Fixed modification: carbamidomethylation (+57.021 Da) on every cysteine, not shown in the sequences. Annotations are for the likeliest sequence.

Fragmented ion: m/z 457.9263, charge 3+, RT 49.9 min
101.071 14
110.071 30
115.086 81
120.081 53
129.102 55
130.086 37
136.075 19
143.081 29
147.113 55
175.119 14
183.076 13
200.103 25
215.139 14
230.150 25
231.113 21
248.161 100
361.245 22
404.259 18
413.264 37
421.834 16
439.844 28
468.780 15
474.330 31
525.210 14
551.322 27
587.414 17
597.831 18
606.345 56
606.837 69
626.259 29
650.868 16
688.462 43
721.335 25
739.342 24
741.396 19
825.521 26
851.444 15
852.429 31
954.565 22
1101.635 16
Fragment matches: 101.07 imm Q; 110.07 imm H; 115.09 a2; 120.08 imm F; 129.10 y1-H2O; 130.09 y1-NH3; 143.08 b2; 147.11 y1; 200.10 internal-AQ; 215.14 internal-TI; 230.15 y2-H2O; 248.16 y2; 361.25 y3; 404.26 y7-H2O^2; 413.26 y7^2; 468.78 y8-H2O^2; 474.33 y4; 551.32 y9^2; 587.41 y5; 606.35 y10-H2O^2; 606.84 y10-NH3^2; 650.87 y11^2; 688.46 y6; 825.52 y7; 954.57 y8; 1101.64 y9
Putative peptide: AAQFEHTILITK
Confidence in the match: 99%
Chemical formula: C63H102N16O18
Share of listed intensity explained: 76%
Cleavages seen: 11 of 11
Protein match: Methionine aminopeptidase (KIW84_022871, A0A9D5B5R8)

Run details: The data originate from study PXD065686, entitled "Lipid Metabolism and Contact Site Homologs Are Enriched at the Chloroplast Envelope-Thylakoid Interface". The specimen is from Lathyrus oleraceus. Sample details: material: chloroplast membrane fraction; extract: sucrose gradient membrane fraction, in-gel tryptic digest. Digest: trypsin. Spectra from Orbitrap Eclipse.